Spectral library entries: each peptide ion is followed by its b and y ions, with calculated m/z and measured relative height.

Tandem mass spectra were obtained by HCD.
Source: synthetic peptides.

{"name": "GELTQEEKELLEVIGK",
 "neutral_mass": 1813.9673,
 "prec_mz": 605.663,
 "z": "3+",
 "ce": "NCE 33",
 "productMz": [147.1128, 187.0713, 204.1343, 300.1554, 317.2183, 329.7103, 386.2524, 401.2031, 416.2867, 514.8212, 522.7458, 545.3293, 635.8299, 643.8638, 658.4134, 707.8930, 758.4169, 771.4974, 787.3469, 814.9589, 900.5400, 915.4418, 1028.6350, 1044.4844, 1286.7202],
 "int": [24, 83, 73, 16, 56, 2, 1, 8, 25, 6, 3, 38, 2, 11, 41, 28, 100, 18, 1, 90, 15, 2, 7, 15, 8],
 "label": ["y1", "b2", "y2", "b3", "y3", "y6++", "y7++", "b4", "y4", "y9++", "b9++", "y5", "b11++", "y11++", "y6", "y12++", "y13++", "y7", "b7", "y14++", "y8", "b8", "y9", "b9", "y11"]}

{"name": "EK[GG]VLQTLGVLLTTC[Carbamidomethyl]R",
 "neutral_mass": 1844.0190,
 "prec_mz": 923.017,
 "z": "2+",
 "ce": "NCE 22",
 "productMz": [175.1190, 372.1878, 436.1973, 471.2562, 537.2449, 567.3210, 584.3402, 650.3290, 712.3988, 763.4131, 862.4815, 919.5030, 926.5306, 983.5520, 1032.5870, 1082.6205, 1133.6348, 1195.7045, 1261.6932, 1308.7886, 1374.7773, 1409.8362, 1473.8457],
 "int": [5, 28, 26, 50, 52, 4, 20, 44, 29, 64, 18, 100, 42, 11, 39, 32, 62, 17, 61, 25, 48, 9, 28],
 "label": ["y1", "b2", "y3", "b3", "y4", "y10++", "b4", "y5", "b5", "y6", "y7", "y8", "b7", "b8", "y9", "b9", "y10", "b10", "y11", "b11", "y12", "b12", "y13"]}

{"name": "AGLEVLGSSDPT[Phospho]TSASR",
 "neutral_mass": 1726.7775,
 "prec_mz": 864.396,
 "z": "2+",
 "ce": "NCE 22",
 "productMz": [175.1190, 242.1499, 333.1881, 371.1925, 420.2201, 470.2609, 583.3450, 640.3665, 727.3985, 743.8247, 799.3346, 814.4305, 914.3615, 929.4575, 1001.3936, 1088.4255, 1145.4470, 1258.5311, 1357.5995],
 "int": [14, 13, 9, 24, 11, 51, 71, 18, 17, 16, 46, 10, 22, 28, 37, 30, 100, 49, 11],
 "label": ["y1", "b3", "y3", "b4", "y4", "b5", "b6", "b7", "b8", "y14++", "y7", "b9", "y8", "b10", "y9", "y10", "y11", "y12", "y13"]}

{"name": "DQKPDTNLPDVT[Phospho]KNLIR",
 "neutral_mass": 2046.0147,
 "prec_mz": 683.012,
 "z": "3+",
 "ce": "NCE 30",
 "productMz": [175.1190, 244.0928, 288.2030, 322.2161, 372.1878, 400.1827, 401.2871, 515.3300, 568.2972, 584.2675, 624.8392, 643.4250, 732.3845, 799.3581, 838.4244, 902.4719, 912.4421, 923.5074, 1124.5219, 1135.5872],
 "int": [9, 24, 3, 5, 5, 3, 2, 10, 24, 3, 4, 6, 10, 14, 100, 16, 12, 3, 3, 22],
 "label": ["y1", "b2", "y2", "y5++", "b3", "b7++", "y3", "y4", "y9++", "b5", "y10++", "y5", "y12++", "b7", "y14++", "y15++", "b8", "y7", "b10", "y9"]}